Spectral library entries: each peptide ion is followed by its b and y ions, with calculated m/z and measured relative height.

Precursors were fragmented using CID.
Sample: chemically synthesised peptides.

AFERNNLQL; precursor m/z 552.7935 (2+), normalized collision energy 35
219.113	300 (b2+)
260.160	800 (y2+)
373.245	300 (y3+)
423.217	1500 (b7++)
443.741	300 (y7++)
487.287	10000 (y4+)
504.257	400 (b4+)
517.275	300 (y8++)
601.330	100 (y5+)
618.299	200 (b5+)
732.342	600 (b6+)
757.432	500 (y6+)
845.426	3601 (b7+)
886.474	500 (y7+)
973.485	400 (b8+)

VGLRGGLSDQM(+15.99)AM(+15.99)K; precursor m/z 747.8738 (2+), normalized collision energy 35
294.148	540 (y2+)
365.185	270 (y3+)
426.282	811 (b4+)
512.221	1081 (y4+)
540.325	270 (b6+)
565.785	270 (b11++)
601.303	811 (b12++)
640.279	3513 (y5+)
653.409	1081 (b7+)
674.821	2162 (b13++)
698.340	540 (y13++)
740.441	811 (b8+)
842.338	540 (y7+)
855.468	10000 (b9+)
983.527	1081 (b10+)
1069.465	540 (y10+)
1130.562	811 (b11+)
1201.599	1351 (b12+)
1348.635	540 (b13+)

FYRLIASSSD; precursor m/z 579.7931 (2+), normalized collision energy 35
221.077	2084 (y2+)
308.109	1562 (y3+)
311.139	312 (b2+)
395.141	1979 (y4+)
426.242	417 (b7++)
466.178	5415 (y5+)
467.240	2708 (b3+)
469.758	729 (b8++)
506.259	208 (y9++)
513.274	4270 (b9++)
692.346	1042 (y7+)
693.408	10000 (b5+)
764.445	7603 (b6+)
848.447	1354 (y8+)
851.477	5625 (b7+)
938.509	3855 (b8+)
1011.511	208 (y9+)
1025.542	521 (b9+)

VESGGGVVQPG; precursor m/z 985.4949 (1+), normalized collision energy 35
487.215	200 (b6+)
586.283	1300 (b7+)
670.352	100 (y8+)
685.352	1801 (b8+)
757.384	400 (y9+)
813.410	10000 (b9+)
910.463	200 (b10+)

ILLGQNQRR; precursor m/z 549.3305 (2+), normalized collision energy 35
175.119	3889 (y1+)
227.175	8057 (b2+)
331.220	555 (y2+)
340.259	1111 (b3+)
351.194	278 (y5++)
379.704	1945 (y6++)
397.281	1111 (b4+)
436.246	7778 (y7++)
459.279	1111 (y3+)
462.275	555 (b8++)
492.789	3611 (y8++)
525.340	1389 (b5+)
573.322	555 (y4+)
639.382	555 (b6+)
701.380	555 (y5+)
758.402	1945 (y6+)
767.441	555 (b7+)
871.486	1945 (y7+)
923.542	10000 (b8+)

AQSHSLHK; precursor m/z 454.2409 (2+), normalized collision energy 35
147.113	2037 (y1+)
200.103	2778 (b2+)
284.172	1482 (y2+)
287.135	370 (b3+)
354.693	1666 (y6++)
381.188	2037 (b7++)
397.256	1296 (y3+)
418.722	3333 (y7++)
424.194	4629 (b4+)
484.288	2964 (y4+)
621.347	2407 (y5+)
624.310	926 (b6+)
708.379	10000 (y6+)
761.369	7222 (b7+)

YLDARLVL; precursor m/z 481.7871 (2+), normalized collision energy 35
231.170	300 (y2+)
277.155	3401 (b2+)
344.254	200 (y3+)
366.706	300 (b6++)
392.182	900 (b3+)
416.240	7998 (b7++)
463.219	600 (b4+)
500.355	700 (y4+)
571.393	900 (y5+)
619.320	400 (b5+)
686.420	10000 (y6+)
732.404	1200 (b6+)
799.504	300 (y7+)
831.472	4299 (b7+)

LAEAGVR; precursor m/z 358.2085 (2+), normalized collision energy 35
175.119	400 (y1+)
185.128	4800 (b2+)
266.148	300 (y5++)
274.187	200 (y2+)
314.171	1300 (b3+)
331.209	1801 (y3+)
385.208	1100 (b4+)
402.246	2400 (y4+)
442.230	100 (b5+)
531.289	10000 (y5+)
541.298	100 (b6+)
602.326	1400 (y6+)

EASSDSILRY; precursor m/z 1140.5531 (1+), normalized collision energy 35
451.266	100 (y3+)
564.350	200 (y4+)
651.382	10000 (y5+)
690.294	100 (b7+)
766.409	300 (y6+)
803.378	100 (b8+)
853.441	200 (y7+)
940.473	300 (y8+)
959.479	3401 (b9+)
1011.511	3201 (y9+)

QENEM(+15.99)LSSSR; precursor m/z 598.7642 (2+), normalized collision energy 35
175.119	526 (y1+)
258.108	1053 (b2+)
262.151	1053 (y2+)
349.183	5264 (y3+)
413.192	526 (y7++)
436.215	10000 (y4+)
470.214	2106 (y8++)
501.194	1578 (b4+)
534.735	2632 (y9++)
549.299	6313 (y5+)
696.334	5264 (y6+)
825.377	1578 (y7+)
939.420	2106 (y8+)

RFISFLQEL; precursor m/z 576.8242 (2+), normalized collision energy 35
261.145	900 (y2+)
382.726	500 (b6++)
389.203	1100 (y3+)
417.261	1300 (b3+)
446.756	900 (b7++)
502.287	2300 (y4+)
504.293	800 (b4+)
511.277	10000 (b8++)
649.356	400 (y5+)
651.361	1600 (b5+)
736.388	700 (y6+)
764.445	2600 (b6+)
892.504	4199 (b7+)
1021.547	1200 (b8+)

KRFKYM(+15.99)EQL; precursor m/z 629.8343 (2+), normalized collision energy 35
260.160	454 (y2+)
285.203	454 (b2+)
500.258	1364 (b7++)
560.367	2273 (b4+)
564.287	10000 (b8++)
565.787	1818 (y8++)
699.302	454 (y5+)
723.430	1364 (b5+)
870.465	909 (b6+)
974.465	909 (y7+)
999.508	1364 (b7+)

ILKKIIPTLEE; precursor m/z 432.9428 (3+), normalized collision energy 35
148.060	1400 (y1+)
227.175	500 (b2+)
242.186	200 (b4++)
277.103	500 (y2+)
355.270	2900 (b3+)
390.187	500 (y3+)
403.797	400 (b7++)
454.321	400 (b8++)
483.365	200 (b4+)
510.863	3101 (b9++)
535.826	200 (y9++)
575.384	10000 (b10++)
588.288	1400 (y5+)
592.368	300 (y10++)